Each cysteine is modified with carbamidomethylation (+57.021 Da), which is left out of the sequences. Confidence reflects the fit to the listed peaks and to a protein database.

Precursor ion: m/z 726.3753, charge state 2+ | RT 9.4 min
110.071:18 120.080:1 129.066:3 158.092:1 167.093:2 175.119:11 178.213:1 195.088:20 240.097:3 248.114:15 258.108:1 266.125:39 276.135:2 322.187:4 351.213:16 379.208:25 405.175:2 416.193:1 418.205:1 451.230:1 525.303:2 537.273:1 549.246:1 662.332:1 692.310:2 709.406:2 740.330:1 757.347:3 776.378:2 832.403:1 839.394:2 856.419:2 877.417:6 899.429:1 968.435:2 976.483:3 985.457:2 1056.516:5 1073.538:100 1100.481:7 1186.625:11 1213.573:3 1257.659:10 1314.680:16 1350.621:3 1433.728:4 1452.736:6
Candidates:
#1 HGAIPVTNLMAGDR | firm
Modified residues: none
Formula: C61H102N20O19S
Calculated monoisotopic mass: 1450.7351 Da
Precursor error: +0.7 ppm
Share of listed intensity explained: 84%
Bonds covered: 11 of 13
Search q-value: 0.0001
Assigned peaks: 175.119: y1+; 418.205: y4+; 549.246: y5+; 662.332: y6+; 776.378: y7+; 877.417: y8+; 976.483: y9+; 1073.538: y10+; 537.273: y10++; 1186.625: y11+; 1257.659: y12+; 1314.680: y13+; 195.088: b2+; 266.125: b3+; 379.208: b4+; 158.092: y1-NH3+; 1056.516: y10-NH3+; 248.114: b3-H2O+; 167.093: a2+; 351.213: a4+; 129.066: internal-GA; 525.303: internal-PVTNL; 110.071: imm(H)

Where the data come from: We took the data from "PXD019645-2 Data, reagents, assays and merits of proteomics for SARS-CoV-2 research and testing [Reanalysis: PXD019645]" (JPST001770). Proteins were digested with trypsin. Spectrometer: Orbitrap Fusion Lumos.